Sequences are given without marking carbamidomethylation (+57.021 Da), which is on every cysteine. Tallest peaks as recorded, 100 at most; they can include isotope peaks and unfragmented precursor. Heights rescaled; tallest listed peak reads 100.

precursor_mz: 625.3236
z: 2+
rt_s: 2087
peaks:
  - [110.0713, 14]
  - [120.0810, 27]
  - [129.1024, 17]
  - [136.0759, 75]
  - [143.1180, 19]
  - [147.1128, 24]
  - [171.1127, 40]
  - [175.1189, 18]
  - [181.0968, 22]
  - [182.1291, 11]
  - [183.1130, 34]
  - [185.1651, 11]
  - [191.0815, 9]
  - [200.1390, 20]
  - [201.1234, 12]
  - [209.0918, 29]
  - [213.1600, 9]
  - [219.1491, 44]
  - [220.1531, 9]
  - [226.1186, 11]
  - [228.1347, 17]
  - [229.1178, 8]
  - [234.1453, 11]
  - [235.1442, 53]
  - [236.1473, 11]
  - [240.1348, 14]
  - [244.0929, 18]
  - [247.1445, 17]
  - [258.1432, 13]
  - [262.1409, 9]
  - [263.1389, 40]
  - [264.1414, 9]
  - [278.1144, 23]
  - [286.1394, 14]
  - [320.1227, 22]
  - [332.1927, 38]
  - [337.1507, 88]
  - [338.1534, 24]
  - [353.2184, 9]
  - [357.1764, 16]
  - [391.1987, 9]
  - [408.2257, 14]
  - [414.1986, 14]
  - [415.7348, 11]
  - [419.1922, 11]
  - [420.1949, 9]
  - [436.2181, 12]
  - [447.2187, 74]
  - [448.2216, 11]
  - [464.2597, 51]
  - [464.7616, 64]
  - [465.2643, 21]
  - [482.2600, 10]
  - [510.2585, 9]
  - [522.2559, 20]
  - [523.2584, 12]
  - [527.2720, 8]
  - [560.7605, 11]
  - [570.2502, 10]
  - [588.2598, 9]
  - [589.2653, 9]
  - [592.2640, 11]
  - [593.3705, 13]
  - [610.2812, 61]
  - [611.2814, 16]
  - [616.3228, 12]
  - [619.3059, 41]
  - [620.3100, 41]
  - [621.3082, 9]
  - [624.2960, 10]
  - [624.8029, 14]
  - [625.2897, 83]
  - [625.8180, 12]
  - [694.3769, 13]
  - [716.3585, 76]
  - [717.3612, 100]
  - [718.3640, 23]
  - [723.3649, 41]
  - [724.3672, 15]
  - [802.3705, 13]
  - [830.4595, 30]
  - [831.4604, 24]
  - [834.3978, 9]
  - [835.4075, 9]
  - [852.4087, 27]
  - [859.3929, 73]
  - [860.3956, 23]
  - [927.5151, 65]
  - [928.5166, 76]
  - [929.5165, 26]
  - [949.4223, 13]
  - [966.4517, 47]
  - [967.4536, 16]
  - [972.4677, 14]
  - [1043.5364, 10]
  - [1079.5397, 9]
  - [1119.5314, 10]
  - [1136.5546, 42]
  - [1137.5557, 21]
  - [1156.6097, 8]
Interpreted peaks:
147.1128,y1 +K
332.1927,y3 +GQ
447.2187,y4 +N(deam)
610.2812,y5 +Y
723.3649,y6 +L
852.4087,y7 +E
966.4517,y8 +N
1079.5397,y9 +L
1136.5546,y10 +G
171.1127,b2 +IG
129.1024,y1-H2O
258.1432,y2-NH3
834.3978,y7-H2O
949.4223,y8-NH3
1119.5314,y10-NH3
510.2585,b5-NH3
143.1180,a2
616.3228,precursor-H2O++
357.1764,LNE internal
414.1986,GLNE internal
136.0759,imm Y
448.2216,y4 13C
611.2814,y5 13C
724.3672,y6 13C
835.4075,y7-H2O 13C
967.4536,y8 13C
1137.5557,y10 13C
Best candidate: IGLNELYN(deam)GQK
Reliability: very strong
Next best: none
Modifications: deamidation on N8; Formula: C55H88N14O19; Calculated monoisotopic mass: 1248.6350 Da; Precursor error: -1.9 ppm; Intensity explained: 28%; Backbone bonds with an ion: 9 of 10; Neutral mass: 1248.633 Da; Order not fixed by the main ion series: G9-Q10

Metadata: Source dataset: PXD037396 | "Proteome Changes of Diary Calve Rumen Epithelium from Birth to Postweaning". This sample is of Bos taurus origin. Recorded for this sample: strain: Holstein; material: rumen epithelium. Peptides were produced with trypsin as the protease. The measurements used Q Exactive HF as the mass spectrometer and HCD for fragmentation.